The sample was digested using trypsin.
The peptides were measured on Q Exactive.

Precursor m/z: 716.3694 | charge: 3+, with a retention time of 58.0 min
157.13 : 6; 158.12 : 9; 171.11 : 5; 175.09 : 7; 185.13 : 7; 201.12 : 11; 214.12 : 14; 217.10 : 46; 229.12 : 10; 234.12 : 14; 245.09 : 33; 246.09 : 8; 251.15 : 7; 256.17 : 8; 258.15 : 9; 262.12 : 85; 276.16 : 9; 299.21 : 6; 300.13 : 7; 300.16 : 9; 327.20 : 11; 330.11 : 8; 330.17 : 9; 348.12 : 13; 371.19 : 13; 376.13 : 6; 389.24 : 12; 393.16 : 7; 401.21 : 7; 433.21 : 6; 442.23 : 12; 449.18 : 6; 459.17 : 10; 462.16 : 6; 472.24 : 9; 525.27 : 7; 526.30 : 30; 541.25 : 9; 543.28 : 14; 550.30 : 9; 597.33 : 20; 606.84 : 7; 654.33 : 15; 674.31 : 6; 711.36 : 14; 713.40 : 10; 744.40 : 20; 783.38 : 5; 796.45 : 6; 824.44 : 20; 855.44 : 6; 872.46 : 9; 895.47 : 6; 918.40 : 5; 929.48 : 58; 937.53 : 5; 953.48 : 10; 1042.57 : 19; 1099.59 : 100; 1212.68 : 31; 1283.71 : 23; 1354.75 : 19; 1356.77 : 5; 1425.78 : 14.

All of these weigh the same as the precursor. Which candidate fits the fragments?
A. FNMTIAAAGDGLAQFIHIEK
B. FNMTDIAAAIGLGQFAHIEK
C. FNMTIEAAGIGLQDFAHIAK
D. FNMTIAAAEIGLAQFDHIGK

Best fit: B
Matched b and y ions by option: 5 for A, 18 for B, 8 for C and 2 for D.

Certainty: firm
Identified fragments:
ion	m/z
internal-IA-CO	157.13
internal-IG	171.11
internal-IA	185.13
internal-DI-CO	201.12
internal-AAA	214.12
internal-DI	229.12
a2	234.12
b2-NH3	245.09
internal-NM	246.09
internal-HI	251.15
internal-IAA	256.17
y2-H2O	258.15
b2	262.12
y2	276.16
internal-DIA	300.16
internal-IAAA	327.20
internal-MTD-H2O	330.11
internal-TDI	330.17
internal-MTD	348.12
internal-DIAA	371.19
b3-NH3	376.13
y3	389.24
b3	393.16
internal-TDIA	401.21
internal-NMTD	462.16
y4	526.30
y10^2	550.30
y5	597.33
y11^2	606.84
y14^2	713.40
y6	744.40
y7-NH3	855.44
y7	872.46
b9-NH3	918.40
y8	929.48
y9	1042.57
y10	1099.59
y11	1212.68
y12	1283.71
y13	1354.75
y14	1425.78